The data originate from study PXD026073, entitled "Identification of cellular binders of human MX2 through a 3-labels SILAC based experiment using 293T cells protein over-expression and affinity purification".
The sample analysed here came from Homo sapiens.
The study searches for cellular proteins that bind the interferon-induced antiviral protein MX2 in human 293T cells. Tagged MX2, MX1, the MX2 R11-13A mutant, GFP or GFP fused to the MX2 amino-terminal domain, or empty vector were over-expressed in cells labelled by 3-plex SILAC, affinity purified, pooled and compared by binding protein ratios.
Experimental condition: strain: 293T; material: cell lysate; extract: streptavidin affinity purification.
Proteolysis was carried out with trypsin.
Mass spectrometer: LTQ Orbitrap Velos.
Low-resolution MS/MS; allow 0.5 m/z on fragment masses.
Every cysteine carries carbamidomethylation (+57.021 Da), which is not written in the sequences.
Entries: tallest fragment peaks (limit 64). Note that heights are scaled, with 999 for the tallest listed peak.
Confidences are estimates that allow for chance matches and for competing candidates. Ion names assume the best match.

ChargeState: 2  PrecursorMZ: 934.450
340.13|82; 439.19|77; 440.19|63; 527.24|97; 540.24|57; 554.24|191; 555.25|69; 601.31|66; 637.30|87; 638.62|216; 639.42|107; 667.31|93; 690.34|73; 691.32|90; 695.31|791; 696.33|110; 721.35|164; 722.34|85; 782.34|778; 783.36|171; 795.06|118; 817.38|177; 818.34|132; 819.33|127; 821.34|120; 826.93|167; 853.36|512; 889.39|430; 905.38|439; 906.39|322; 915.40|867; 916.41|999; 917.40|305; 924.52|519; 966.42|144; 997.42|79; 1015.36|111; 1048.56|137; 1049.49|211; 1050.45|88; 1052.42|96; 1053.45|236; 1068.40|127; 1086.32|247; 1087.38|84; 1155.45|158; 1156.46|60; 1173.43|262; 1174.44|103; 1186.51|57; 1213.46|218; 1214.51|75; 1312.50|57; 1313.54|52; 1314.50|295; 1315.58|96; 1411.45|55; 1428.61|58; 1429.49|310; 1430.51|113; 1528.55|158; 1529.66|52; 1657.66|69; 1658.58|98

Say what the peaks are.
{"527.24": "y4", "695.31": "y6 +PA", "782.34": "y7 +S", "853.36": "y8 +A", "966.42": "y9 +L", "1053.45": "y10 +S", "1213.46": "y11 +C", "1314.50": "y12 +T", "1429.49": "y13 +D", "1528.55": "y14 +V", "821.34": "y15 2+ +I", "340.13": "b3 +PEI", "439.19": "b4 +V", "554.24": "b5 +D", "1015.36": "b9", "1086.32": "b10 +A", "1173.43": "b11 +S", "1428.61": "b14 +PAS", "1411.45": "y13-H2O", "637.30": "b6-H2O", "997.42": "b9-H2O", "1068.40": "b10-H2O", "1155.45": "b11-H2O", "555.25": "b5 13C", "696.33": "y6 13C", "783.36": "y7 13C", "1087.38": "b10 13C", "1156.46": "b11-H2O 13C", "1174.44": "b11 13C", "1214.51": "y11 13C", "1315.58": "y12 13C", "1430.51": "y13 13C", "1529.66": "y14 13C"}

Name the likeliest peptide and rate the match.
PEIVDTCSLASPASVCR(+6.02)
Est. probability: 99%
Could also be: none

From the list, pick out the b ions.
b3, b4, b5, b9, b10, b11 and b14.